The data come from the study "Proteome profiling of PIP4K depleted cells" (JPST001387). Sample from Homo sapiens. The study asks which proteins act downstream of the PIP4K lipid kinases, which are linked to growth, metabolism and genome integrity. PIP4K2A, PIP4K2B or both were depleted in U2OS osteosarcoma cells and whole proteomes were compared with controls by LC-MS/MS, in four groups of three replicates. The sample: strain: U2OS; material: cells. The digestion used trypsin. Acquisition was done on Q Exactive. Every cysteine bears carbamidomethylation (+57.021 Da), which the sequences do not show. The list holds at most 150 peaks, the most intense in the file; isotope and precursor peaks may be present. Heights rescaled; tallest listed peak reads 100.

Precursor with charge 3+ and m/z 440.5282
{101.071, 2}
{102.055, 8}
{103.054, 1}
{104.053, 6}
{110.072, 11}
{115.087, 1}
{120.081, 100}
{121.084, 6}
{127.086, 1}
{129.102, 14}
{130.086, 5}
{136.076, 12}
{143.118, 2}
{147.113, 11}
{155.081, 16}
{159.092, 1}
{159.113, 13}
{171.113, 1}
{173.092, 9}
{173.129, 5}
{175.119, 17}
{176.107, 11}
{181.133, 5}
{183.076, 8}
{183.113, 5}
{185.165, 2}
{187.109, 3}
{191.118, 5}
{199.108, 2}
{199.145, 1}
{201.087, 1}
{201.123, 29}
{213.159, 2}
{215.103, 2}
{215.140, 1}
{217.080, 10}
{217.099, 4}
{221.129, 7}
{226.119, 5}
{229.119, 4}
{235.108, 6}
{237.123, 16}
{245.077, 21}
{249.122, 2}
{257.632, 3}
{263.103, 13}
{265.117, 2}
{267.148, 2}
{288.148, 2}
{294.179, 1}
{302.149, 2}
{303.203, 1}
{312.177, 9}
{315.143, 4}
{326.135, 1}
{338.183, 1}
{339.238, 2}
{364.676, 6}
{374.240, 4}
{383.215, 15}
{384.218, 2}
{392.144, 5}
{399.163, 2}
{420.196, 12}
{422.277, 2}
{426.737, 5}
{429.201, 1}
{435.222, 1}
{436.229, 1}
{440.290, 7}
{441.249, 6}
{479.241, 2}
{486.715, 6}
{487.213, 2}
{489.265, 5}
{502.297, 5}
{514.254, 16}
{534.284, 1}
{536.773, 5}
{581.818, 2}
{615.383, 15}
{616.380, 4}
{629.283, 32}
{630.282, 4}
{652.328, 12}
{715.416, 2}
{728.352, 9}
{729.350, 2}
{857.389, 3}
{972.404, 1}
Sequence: EAFDEVDMAHR
Certainty: 0.99
Mods: none | Formula: C55H82N16O20S | Calculated mass: 1318.5612 Da | Precursor mass error: +1.2 ppm | Backbone bonds with an ion: 9 of 10 | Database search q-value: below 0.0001 | Protein match: ADP-ribosylhydrolase ARH3 (ADPRS, Q9NX46) | Location: 93-103 | Taxon: Homo sapiens | Order not fixed by the main ion series: E1-A2
What each peak is:
175.119 y1 +R
312.177 y2 +H
383.215 y3 +A
514.254 y4 +M
257.632 y4(2+)
629.283 y5 +D
315.143 y5(2+)
728.352 y6 +V
364.676 y6(2+)
857.389 y7 +E
429.201 y7(2+)
486.715 y8(2+) +D
201.087 b2 +EA
249.122 y4-17(2+)
420.196 y7-18(2+)
183.076 b2-18
102.055 a1
173.092 a2
187.109 internal VD-28
201.123 internal EV-28
215.103 internal VD
217.080 internal DE-28
229.119 internal EV
235.108 internal FD-28
245.077 internal DE
263.103 internal FD
392.144 internal FDE
104.053 immonium M
110.072 immonium H
120.081 immonium F
121.084 immonium F 13C
384.218 y3 13C
487.213 y8(2+) 13C
630.282 y5 13C
729.350 y6 13C